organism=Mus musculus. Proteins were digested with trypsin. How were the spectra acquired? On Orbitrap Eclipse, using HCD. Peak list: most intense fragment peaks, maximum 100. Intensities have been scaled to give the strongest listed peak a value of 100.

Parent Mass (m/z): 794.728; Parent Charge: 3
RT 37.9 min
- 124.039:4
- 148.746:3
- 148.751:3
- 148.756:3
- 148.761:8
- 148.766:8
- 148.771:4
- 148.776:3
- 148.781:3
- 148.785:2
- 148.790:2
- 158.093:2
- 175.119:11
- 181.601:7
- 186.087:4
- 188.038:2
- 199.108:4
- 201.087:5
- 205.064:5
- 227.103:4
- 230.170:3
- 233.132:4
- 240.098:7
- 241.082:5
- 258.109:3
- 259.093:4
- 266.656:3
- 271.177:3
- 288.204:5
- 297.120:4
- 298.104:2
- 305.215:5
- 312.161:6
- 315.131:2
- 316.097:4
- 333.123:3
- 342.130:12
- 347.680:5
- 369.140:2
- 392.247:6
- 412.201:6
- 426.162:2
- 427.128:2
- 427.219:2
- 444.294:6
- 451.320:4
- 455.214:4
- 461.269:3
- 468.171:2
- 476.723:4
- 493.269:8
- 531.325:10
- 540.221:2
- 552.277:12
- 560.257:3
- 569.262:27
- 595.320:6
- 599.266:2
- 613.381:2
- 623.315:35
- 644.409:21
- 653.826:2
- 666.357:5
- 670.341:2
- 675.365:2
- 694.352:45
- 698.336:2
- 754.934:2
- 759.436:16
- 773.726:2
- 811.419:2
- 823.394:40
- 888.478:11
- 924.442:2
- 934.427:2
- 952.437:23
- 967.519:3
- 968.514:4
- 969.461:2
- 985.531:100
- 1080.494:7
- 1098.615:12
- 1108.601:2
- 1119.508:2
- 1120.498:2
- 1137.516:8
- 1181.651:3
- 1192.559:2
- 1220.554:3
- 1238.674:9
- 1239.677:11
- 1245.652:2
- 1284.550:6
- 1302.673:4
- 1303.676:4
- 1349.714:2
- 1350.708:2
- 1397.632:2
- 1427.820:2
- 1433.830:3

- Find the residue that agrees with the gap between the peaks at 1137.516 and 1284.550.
  A gap of 147.034 fits methionine (M) with oxidation, residue mass 147.035.

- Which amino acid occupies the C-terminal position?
  R, that is, arginine.

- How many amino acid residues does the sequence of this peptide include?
  19 residues in total.

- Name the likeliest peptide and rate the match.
  [TMTpro]-SC[Carbamidomethyl]AAEEQGM[Oxidation]LPEDLSGVIR
Posterior probability: 0.99

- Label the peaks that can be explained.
  y1-NH3: 158.093
y1: 175.119
int QG: 186.087
int PE-CO: 199.108
int AE: 201.087
int GM[Oxidation]: 205.064
int PE: 227.103
int EQ-H2O: 240.098
int EE-H2O: 241.082
int EQ: 258.109
int EE: 259.093
y2-NH3: 271.177
y2: 288.204
int EQG-H2O: 297.120
whole tag: 305.215
int EQG: 315.131
int QGM[Oxidation]: 333.123
int PED: 342.130
b1: 392.247
y4: 444.294
int LPED: 455.214
y9^2+: 493.269
y5: 531.325
b2: 552.277
a3: 595.320
int PEDLSG: 599.266
b3: 623.315
y6: 644.409
a4: 666.357
b4: 694.352
y7: 759.436
b5: 823.394
y8: 888.478
a6: 924.442
b6-H2O: 934.427
b6: 952.437
y9-H2O: 967.519
y9-NH3: 968.514
y9: 985.531
b7: 1080.494
y10: 1098.615
b8-H2O: 1119.508
b8-NH3: 1120.498
b8: 1137.516
y11-CH4SO: 1181.651
b9-CH4SO: 1220.554
y12-CH4SO: 1238.674
y12-CH4SO isotope: 1239.677
y11: 1245.652
b9: 1284.550
y12: 1302.673
y12 isotope: 1303.676
b10: 1397.632

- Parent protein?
  Guanine nucleotide-binding protein G(i) subunit alpha-2 (Gnai2, P08752), residues 111 to 129.

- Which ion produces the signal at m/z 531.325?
  The m/z 531.325 peak is y5, meaning the last 5 residues (SGVIR), charge 1+.

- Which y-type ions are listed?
  y1, y2, y4, y5, y6, y7, y8, y9, y10, y11 and y12.